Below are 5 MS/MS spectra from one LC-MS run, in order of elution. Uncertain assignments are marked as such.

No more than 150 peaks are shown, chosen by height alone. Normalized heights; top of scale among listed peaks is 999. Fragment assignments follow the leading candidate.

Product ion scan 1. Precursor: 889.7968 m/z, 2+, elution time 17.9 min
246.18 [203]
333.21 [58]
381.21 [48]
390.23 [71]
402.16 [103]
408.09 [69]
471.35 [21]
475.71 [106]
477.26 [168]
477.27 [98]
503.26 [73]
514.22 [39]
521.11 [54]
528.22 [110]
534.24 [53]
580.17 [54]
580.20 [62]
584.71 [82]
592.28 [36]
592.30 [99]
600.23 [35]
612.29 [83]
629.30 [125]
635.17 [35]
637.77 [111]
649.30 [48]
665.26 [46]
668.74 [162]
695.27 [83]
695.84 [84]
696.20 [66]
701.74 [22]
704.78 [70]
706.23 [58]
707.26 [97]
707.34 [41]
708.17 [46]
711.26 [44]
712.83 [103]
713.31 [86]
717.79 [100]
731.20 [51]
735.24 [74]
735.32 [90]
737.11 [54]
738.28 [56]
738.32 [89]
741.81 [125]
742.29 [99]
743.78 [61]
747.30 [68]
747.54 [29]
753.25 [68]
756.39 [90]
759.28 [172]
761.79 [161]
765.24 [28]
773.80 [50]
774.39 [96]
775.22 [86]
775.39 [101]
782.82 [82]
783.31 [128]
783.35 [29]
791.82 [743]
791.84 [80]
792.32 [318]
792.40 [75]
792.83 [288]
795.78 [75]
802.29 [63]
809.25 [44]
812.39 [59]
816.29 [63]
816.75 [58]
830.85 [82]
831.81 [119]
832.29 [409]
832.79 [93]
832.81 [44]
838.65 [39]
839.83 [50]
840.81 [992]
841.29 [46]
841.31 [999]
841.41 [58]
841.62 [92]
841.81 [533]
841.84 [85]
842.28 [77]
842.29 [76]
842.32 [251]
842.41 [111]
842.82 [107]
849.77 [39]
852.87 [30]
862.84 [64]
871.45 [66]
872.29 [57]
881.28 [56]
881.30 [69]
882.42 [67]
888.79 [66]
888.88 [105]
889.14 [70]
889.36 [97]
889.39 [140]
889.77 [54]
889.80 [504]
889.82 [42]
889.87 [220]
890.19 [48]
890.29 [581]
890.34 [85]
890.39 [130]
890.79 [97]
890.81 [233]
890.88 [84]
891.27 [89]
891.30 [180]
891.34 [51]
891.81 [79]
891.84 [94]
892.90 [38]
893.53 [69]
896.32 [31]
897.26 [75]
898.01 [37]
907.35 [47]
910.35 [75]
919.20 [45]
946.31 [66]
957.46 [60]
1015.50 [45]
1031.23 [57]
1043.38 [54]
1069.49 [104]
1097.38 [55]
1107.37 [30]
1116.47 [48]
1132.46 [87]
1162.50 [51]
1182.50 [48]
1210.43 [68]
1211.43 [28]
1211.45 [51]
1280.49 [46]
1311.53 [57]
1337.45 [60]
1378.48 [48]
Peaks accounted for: 246.18 (y2 +VK); 333.21 (y3 +S); 390.23 (y4 +G); 477.27 (y5 +S); 592.30 (y6 +D); 759.28 (y7 +S(+79.97)); 1210.43 (y11); 402.16 (b4); 774.39 (y8-H3PO4); 528.22 (y10-H3PO4^2+); 761.79 (y14-H3PO4^2+); 809.25 (b8-H3PO4); 840.81 (parent-H3PO4^2+); 881.28 (parent-NH3^2+); 889.80 (parent^2+); 841.31 (parent-H3PO4^2+ isotope); 841.81 (parent-H3PO4^2+ 2nd isotope); 1211.43 (y11 isotope)
Assignment: TGNES(+79.97)GS(+79.97)NLS(+79.97)DSGSVK
Confidence: probable
Molecular formula: C59H102N19O38P3
Share of listed intensity explained: 27%
Cleavages seen: 8 of 15
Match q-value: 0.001

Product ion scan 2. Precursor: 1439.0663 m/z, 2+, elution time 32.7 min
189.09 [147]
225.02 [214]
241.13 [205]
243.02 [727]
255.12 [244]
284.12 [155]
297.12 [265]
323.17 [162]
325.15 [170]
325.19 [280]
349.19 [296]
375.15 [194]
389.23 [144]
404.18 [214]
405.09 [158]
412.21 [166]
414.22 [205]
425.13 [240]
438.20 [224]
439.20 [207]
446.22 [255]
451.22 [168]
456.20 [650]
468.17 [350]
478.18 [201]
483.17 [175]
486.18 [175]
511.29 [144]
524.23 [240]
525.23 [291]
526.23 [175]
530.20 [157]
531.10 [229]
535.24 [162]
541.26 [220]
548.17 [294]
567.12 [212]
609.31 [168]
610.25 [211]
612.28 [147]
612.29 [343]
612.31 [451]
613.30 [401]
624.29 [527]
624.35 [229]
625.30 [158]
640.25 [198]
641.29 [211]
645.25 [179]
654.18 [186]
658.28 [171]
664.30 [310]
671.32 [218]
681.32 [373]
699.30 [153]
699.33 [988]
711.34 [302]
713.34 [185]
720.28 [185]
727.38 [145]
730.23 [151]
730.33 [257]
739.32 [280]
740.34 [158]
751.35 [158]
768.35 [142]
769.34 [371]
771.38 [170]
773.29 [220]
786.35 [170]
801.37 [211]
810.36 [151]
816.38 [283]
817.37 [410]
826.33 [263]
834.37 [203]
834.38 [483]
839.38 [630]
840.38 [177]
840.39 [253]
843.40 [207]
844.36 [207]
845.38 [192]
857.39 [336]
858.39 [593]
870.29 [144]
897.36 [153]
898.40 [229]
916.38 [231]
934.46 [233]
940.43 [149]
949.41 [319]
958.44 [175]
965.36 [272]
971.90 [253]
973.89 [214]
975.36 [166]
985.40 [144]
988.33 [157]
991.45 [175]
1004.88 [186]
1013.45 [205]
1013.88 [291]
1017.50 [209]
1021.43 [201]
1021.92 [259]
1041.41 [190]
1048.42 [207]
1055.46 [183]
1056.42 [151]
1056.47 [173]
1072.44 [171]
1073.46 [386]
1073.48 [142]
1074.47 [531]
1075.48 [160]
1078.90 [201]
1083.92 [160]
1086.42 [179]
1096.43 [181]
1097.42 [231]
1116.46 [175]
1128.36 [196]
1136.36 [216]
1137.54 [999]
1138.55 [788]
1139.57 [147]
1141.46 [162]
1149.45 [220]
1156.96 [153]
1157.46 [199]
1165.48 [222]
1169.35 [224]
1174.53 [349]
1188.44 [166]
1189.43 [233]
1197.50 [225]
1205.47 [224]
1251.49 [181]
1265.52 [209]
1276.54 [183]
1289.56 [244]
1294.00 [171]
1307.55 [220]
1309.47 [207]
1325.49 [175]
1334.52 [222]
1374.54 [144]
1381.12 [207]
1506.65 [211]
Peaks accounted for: 834.38 (y9); 949.41 (y10 +D); 412.21 (b4); 541.26 (b5 +E); 612.29 (b6 +A); 699.33 (b7 +S); 786.35 (b8 +S); 857.39 (b9 +A); 958.44 (b10 +T); 1073.46 (b11 +D); 1174.53 (b12 +T); 1289.56 (b13 +D); 816.38 (y9-H2O); 524.23 (b5-NH3); 681.32 (b7-H2O); 768.35 (b8-H2O); 769.34 (b8-NH3); 839.38 (b9-H2O); 840.38 (b9-NH3); 940.43 (b10-H2O); 1055.46 (b11-H2O); 456.20 (internal PADTA); 840.39 (b9-H2O isotope); 1056.47 (b11-H2O isotope)
Assignment: SPVQEASSATDTDTNS(+79.97)QEDPADTASVSS
Confidence: favoured
Not ruled out: SPVQEASSATDTDT(+79.97)NSQEDPADTASVSS [outside chance]
These differ only in where the modification sits.

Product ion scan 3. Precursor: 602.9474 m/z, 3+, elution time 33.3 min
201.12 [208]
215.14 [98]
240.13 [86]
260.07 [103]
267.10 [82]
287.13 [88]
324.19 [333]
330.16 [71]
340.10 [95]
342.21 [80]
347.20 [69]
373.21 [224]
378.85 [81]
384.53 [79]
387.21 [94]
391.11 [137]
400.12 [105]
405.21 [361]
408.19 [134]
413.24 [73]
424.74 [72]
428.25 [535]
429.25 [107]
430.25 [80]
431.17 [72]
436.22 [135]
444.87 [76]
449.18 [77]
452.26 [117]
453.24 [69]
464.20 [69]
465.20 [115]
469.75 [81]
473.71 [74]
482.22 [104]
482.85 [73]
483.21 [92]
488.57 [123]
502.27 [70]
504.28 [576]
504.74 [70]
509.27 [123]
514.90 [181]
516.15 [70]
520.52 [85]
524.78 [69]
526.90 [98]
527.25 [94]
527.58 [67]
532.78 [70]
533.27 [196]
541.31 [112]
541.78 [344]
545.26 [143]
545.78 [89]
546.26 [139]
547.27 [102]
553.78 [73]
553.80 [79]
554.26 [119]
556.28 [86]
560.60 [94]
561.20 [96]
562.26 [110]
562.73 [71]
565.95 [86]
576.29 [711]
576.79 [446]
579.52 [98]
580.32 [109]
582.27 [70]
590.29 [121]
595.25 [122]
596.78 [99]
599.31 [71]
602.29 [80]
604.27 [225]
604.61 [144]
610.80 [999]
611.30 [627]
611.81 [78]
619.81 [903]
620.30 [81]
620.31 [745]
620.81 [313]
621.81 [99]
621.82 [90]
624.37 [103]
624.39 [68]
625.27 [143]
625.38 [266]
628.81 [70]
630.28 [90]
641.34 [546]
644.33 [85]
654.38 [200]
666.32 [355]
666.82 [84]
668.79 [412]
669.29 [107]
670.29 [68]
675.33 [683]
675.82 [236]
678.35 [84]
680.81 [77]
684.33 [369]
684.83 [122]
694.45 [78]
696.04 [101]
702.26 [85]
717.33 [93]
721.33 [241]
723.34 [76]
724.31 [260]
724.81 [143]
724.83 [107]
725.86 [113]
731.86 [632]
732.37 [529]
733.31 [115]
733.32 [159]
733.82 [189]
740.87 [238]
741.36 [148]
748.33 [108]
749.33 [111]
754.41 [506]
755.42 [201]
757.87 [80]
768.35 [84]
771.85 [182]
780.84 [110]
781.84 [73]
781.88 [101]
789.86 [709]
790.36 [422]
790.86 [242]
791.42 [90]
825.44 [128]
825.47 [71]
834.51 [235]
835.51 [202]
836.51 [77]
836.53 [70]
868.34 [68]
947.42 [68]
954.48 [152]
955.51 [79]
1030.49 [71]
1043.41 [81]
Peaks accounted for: 405.21 (y3 +TER); 504.28 (y4 +V); 641.34 (y5 +H); 754.41 (y6 +L); 825.47 (y7 +A); 413.24 (y7^2+); 954.48 (y8 +E); 541.78 (y9^2+ +Q); 625.27 (y10^2+ +S(+79.97)); 668.79 (y11^2+ +S); 733.32 (y12^2+ +E); 789.86 (y13^2+ +L); 287.13 (y2-NH3); 532.78 (y9-H2O^2+); 533.27 (y9-NH3^2+); 576.29 (y10-H3PO4^2+); 619.81 (y11-H3PO4^2+); 684.33 (y12-H3PO4^2+); 724.31 (y12-H2O^2+); 740.87 (y13-H3PO4^2+); 780.84 (y13-H2O^2+); 324.19 (b3-H2O); 201.12 (a2); 330.16 (internal LES); 576.79 (y10-H3PO4^2+ isotope); 620.31 (y11-H3PO4^2+ isotope); 620.81 (y11-H3PO4^2+ 2nd isotope); 684.83 (y12-H3PO4^2+ isotope); 724.81 (y12-H2O^2+ isotope); 733.82 (y12^2+ isotope); 755.42 (y6 isotope); 790.36 (y13^2+ isotope); 790.86 (y13^2+ 2nd isotope)
Assignment: EVLESS(+79.97)QEALHVTER
Confidence: secure
Molecular formula: C72H120N21O31P
Share of listed intensity explained: 40%
Cleavages seen: 11 of 14

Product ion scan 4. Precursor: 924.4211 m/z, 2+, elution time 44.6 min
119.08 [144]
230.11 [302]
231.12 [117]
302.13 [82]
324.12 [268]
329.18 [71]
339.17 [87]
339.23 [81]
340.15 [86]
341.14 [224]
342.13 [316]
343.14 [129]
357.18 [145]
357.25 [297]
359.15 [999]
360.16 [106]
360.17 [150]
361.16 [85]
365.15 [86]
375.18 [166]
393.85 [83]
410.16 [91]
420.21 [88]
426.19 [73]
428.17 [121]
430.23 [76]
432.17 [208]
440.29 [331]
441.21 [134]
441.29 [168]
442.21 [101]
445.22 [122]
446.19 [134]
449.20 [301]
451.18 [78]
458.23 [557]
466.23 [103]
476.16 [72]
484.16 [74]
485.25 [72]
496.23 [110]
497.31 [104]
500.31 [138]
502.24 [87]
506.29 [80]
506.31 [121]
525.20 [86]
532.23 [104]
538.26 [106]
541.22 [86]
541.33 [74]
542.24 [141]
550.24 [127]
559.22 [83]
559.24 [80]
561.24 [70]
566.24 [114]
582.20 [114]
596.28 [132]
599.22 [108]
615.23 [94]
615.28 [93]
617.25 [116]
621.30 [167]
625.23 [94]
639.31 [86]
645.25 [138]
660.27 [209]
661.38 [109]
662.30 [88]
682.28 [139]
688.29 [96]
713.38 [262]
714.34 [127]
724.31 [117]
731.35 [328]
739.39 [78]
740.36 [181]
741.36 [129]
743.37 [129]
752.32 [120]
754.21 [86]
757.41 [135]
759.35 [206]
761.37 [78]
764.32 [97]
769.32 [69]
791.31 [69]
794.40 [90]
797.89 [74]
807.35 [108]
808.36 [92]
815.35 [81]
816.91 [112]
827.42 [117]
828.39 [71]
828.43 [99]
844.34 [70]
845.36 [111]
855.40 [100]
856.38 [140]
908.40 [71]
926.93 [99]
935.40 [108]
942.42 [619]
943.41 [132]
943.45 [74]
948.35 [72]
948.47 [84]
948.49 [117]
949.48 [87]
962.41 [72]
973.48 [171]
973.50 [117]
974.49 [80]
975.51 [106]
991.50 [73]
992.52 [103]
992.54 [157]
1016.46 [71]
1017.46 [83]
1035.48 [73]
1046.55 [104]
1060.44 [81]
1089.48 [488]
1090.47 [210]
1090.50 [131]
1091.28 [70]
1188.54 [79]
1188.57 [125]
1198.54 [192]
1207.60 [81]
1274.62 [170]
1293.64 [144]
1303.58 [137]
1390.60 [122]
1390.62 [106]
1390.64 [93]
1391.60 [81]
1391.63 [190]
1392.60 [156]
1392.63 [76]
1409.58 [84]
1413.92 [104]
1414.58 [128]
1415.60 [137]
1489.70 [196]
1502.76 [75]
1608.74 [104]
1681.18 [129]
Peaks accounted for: 357.25 (y3 +PIK); 538.26 (y4 +T(+79.97)); 639.31 (y5 +T); 740.36 (y6 +T); 855.40 (y7 +D); 942.42 (y8 +S); 1089.48 (y9 +F); 1188.57 (y10 +V); 1303.58 (y11 +D); 1390.62 (y12 +S); 1489.70 (y13 +V); 230.11 (b2 +TQ); 359.15 (b3 +E); 458.23 (b4 +V); 660.27 (b6 +SD); 759.35 (b7 +V); 440.29 (y4-H3PO4); 541.33 (y5-H3PO4); 621.30 (y5-H2O); 757.41 (y7-H3PO4); 991.50 (y9-H3PO4); 342.13 (b3-NH3); 430.23 (a4); 731.35 (a7); 302.13 (internal VSD); 339.17 (internal QEV-H2O); 357.18 (internal QEV); 449.20 (internal SDVF); 451.18 (internal FSDT); 360.16 (b3 isotope); 441.29 (y4-H3PO4 isotope); 741.36 (y6 isotope); 1090.47 (y9 isotope)
Assignment: TQEVSDVFSDTTT(+79.97)PIK
Confidence: secure
Molecular formula: C76H123N18O33P
Share of listed intensity explained: 37%
Cleavages seen: 12 of 15
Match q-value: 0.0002

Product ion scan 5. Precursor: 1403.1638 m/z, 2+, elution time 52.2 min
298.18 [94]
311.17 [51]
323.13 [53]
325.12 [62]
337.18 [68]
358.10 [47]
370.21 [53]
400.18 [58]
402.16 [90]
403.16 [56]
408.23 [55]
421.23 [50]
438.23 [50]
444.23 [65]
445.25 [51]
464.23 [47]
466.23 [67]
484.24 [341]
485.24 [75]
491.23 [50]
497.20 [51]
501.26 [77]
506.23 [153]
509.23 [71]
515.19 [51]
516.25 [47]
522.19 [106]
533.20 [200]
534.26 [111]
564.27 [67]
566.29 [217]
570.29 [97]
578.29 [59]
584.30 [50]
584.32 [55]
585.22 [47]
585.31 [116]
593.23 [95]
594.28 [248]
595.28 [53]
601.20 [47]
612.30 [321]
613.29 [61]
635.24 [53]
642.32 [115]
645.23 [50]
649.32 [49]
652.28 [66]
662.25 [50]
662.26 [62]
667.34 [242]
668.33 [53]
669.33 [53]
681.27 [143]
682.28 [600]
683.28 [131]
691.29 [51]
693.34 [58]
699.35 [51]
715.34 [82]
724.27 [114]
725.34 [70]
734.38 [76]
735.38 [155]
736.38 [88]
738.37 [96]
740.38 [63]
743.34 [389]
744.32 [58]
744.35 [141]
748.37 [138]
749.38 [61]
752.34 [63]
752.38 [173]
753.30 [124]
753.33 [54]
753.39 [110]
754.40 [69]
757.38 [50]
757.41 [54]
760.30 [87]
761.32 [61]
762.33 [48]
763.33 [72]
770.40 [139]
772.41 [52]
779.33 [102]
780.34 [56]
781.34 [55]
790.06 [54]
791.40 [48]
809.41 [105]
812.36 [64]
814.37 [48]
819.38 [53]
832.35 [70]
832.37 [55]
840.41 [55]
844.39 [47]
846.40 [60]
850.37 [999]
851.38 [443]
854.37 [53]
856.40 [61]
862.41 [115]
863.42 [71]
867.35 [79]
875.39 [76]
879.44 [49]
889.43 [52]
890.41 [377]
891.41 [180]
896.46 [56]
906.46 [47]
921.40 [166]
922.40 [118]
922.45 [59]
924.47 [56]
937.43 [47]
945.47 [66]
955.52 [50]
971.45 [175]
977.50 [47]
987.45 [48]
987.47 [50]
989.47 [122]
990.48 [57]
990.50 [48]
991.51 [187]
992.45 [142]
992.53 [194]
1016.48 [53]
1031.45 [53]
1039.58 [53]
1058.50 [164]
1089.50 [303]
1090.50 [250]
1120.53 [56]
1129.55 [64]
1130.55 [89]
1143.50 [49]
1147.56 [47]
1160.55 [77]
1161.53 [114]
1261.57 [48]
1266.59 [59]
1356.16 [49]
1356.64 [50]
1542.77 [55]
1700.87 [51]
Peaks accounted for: 585.22 (y5); 682.28 (y6 +P); 753.33 (y7 +A); 850.37 (y8 +P); 921.40 (y9 +A); 992.45 (y10 +A); 1089.50 (y11 +P); 1160.55 (y12 +A); 1261.57 (y13 +T); 1161.53 (y23^2+); 298.18 (b3 +PIS); 484.24 (b5 +AD); 612.30 (b6 +Q); 743.34 (b7 +M); 890.41 (b8 +F); 989.47 (b9 +V); 1147.56 (b11 +SA); 584.32 (y6-H3PO4); 752.38 (y8-H3PO4); 832.35 (y8-H2O); 991.51 (y11-H3PO4); 1143.50 (y12-NH3); 856.40 (y18-H2O^2+); 466.23 (b5-H2O); 594.28 (b6-H2O); 595.28 (b6-NH3); 725.34 (b7-H2O); 971.45 (b9-H2O); 1058.50 (b10-H2O); 1129.55 (b11-H2O); 715.34 (a7); 862.41 (a8); 311.17 (internal PVN); 402.16 (internal SADQ); 408.23 (internal PAAPA); 570.29 (internal PVNSTA); 485.24 (b5 isotope); 683.28 (y6 isotope); 744.35 (b7 isotope); 753.39 (y8-H3PO4 isotope); 754.40 (y8-H3PO4 2nd isotope); 851.38 (y8 isotope); 891.41 (b8 isotope); 990.48 (b9 isotope); 1090.50 (y11 isotope)
Assignment: PISADQMFVSAPVNSTAPAAPAPSSS(+79.97)PK
Confidence: favoured
Not ruled out: PISADQMFVSAPVNSTAPAAPAPSS(+79.97)SPK [outside chance]; PISADQMFVSAPVNSTAPAAPAPS(+79.97)SSPK [outside chance]
These differ only in where the modification sits.

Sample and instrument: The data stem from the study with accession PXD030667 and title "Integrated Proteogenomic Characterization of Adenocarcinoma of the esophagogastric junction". Organism: Homo sapiens. Cleaved with trypsin. Instrument: autoflex.